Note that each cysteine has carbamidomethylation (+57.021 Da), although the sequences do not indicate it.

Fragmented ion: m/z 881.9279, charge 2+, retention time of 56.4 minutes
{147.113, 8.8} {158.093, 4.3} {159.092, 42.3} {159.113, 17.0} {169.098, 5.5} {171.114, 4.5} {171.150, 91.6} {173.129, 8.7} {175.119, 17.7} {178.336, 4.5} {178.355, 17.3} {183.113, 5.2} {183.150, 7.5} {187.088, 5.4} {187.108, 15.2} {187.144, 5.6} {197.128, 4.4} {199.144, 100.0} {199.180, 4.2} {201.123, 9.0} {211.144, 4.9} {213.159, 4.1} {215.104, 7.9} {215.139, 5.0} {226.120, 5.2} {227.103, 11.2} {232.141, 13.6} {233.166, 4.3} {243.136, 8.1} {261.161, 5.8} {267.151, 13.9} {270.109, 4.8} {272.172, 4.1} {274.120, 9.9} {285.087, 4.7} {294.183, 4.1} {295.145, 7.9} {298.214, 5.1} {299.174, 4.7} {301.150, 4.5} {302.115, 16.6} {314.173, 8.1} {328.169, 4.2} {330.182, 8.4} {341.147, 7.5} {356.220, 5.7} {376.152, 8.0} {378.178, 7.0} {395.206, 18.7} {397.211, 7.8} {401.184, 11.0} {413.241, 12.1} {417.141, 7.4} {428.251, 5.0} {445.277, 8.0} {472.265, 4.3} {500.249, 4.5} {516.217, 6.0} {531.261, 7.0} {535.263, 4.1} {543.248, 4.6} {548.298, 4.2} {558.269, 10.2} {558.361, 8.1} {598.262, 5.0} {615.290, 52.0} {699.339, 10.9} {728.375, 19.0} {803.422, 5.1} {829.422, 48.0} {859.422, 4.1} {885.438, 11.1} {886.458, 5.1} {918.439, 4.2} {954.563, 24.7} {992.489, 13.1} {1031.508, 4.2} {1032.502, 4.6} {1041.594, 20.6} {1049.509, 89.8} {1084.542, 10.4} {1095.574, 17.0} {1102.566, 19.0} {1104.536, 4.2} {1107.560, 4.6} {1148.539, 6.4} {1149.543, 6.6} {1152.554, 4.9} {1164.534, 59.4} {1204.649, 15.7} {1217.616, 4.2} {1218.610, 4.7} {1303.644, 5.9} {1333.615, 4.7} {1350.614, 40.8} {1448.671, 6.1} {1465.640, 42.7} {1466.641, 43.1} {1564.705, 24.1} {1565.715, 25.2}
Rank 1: VVVDWDGYTIGYYGR
Confidence: 99%
Also possible: none
Monoisotopic mass: 1761.8362 Da; Intensity explained: 65%; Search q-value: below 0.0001; Order not fixed by the main ion series: none
Labelled peaks: y1 +R = 175.119; y2 +G = 232.141; y3 +Y = 395.206; y4 +Y = 558.269; y5 +G = 615.290; y6 +I = 728.375; y7 +T = 829.422; y8 +Y = 992.489; y9 +G = 1049.509; y10 +D = 1164.534; y11 +W = 1350.614; y12 +D = 1465.640; y13 +V = 1564.705; b2 +VV = 199.144; b3 +V = 298.214; b4 +D = 413.241; y1-NH3 = 158.093; y3-NH3 = 378.178; y5-NH3 = 598.262; a2 = 171.150; internal-IG = 171.114; internal-VD-CO = 187.108; internal-TI-CO = 187.144; internal-TI-H2O = 197.128; internal-VD = 215.104; internal-TI = 215.139; internal-DW-CO = 274.120; internal-DW = 302.115; internal-VVD = 314.173; internal-VDW = 401.184; internal-DWD = 417.141; internal-VVDW = 500.249; immonium W = 159.092; y12 isotope = 1466.641; y13 isotope = 1565.715

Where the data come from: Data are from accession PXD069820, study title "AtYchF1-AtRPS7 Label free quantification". The sample was prepared from Arabidopsis thaliana. Total protein from 11-day-old whole seedlings, chloroform-methanol precipitation, urea lysis, DTT/iodoacetamide, overnight tryptic digestion, C18 desalting; label-free LC-MS/MS on an Orbitrap Fusion Lumos. Experimental condition: material: whole seedlings; time: 11 days old. The proteins had been digested by trypsin. The measurements used Orbitrap Fusion Lumos as the mass spectrometer and HCD for fragmentation.